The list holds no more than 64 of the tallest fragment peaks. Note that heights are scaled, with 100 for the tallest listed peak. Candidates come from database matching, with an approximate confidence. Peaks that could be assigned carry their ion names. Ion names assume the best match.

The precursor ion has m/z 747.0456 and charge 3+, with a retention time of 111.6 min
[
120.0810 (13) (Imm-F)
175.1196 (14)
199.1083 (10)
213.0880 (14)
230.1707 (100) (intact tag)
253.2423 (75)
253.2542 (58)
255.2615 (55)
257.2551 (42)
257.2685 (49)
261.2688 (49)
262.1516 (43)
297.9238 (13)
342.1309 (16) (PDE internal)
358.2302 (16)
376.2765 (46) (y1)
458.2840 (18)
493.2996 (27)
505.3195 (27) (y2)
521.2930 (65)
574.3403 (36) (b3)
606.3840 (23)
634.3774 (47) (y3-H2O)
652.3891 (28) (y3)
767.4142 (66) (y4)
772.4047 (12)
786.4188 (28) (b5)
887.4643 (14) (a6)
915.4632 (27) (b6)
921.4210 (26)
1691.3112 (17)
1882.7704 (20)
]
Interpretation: TDK[TMT6plex]PDEPTMEVDFEK[TMT6plex]
Probability correct: 0.99
Calculated mass: 2238.1132 Da; Error: +0.8 ppm; Cleavages seen: 7 of 14; Neutral mass: 2238.115 Da; Residues the ladder does not order: T1-K3, P4-D5, P7-V11

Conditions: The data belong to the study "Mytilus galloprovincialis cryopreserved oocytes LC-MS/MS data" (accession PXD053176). The analysed material came from Mytilus galloprovincialis. The study tests how two cryoprotectants, dimethyl sulfoxide and ethylene glycol, affect Mediterranean mussel oocytes, either alone with flash freezing or followed by monitored slow freezing, against seawater controls. Oocytes from four females were split into five treatments. The 20 samples were TMT-labelled and pooled, so each run holds a mix of conditions. Sample conditions: material: oocytes; multiplexed conditions: seawater control, DMSO 1.5 M, ethylene glycol 1.5 M, each cryoprotectant with flash freezing or monitored slow freezing; fraction: 2. Enzyme used for proteolysis: trypsin. Acquisition was done on LTQ Orbitrap Elite.